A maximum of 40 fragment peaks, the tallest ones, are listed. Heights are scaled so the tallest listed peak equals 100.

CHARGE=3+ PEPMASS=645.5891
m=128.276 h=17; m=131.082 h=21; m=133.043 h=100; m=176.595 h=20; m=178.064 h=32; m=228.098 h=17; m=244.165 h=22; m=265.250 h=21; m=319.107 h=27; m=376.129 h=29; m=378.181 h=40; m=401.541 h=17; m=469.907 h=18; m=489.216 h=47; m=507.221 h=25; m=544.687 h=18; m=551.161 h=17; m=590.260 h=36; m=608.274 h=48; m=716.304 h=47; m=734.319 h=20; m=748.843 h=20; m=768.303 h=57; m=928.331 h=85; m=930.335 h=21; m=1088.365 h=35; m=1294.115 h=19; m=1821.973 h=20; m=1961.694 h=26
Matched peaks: 378.181 (y3 +C(cam)AK) | 507.221 (y4 +E) | 608.274 (y5 +T) | 768.303 (y6 +C(cam)) | 928.331 (y7 +C(cam)) | 1088.365 (y8 +C(cam)) | 544.687 (y8^2) | 319.107 (b2 +(cam)-TC(cam)) | 376.129 (b3 +G) | 489.216 (b4 +L) | 590.260 (b5 +T) | 734.319 (b7 +GS) | 716.304 (b7-H2O) | 131.082 (a1) | 551.161 (internal C(cam)C(cam)TE) | 133.043 (imm. C(cam))
Candidates, best first:
1) (cam)-TC(cam)GLTGSLC(cam)C(cam)C(cam)TEC(cam)AK - 90%
Chemical formula: C72H123N23O29S5
Calculated monoisotopic mass: 1933.7461 Da
Protein's organism: Trichoplusia ni

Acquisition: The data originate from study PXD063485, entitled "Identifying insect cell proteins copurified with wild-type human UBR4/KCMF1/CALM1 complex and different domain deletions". Species: Trichoplusia ni. The sample: strain: High Five cells; material: purified recombinant human UBR4/KCMF1/CALM1 complex with copurified insect proteins; extract: HisTrap affinity and size-exclusion purification. Protein digestion was performed with trypsin. The mass spectrometer used was Orbitrap Exploris 480, with HCD as the fragmentation method.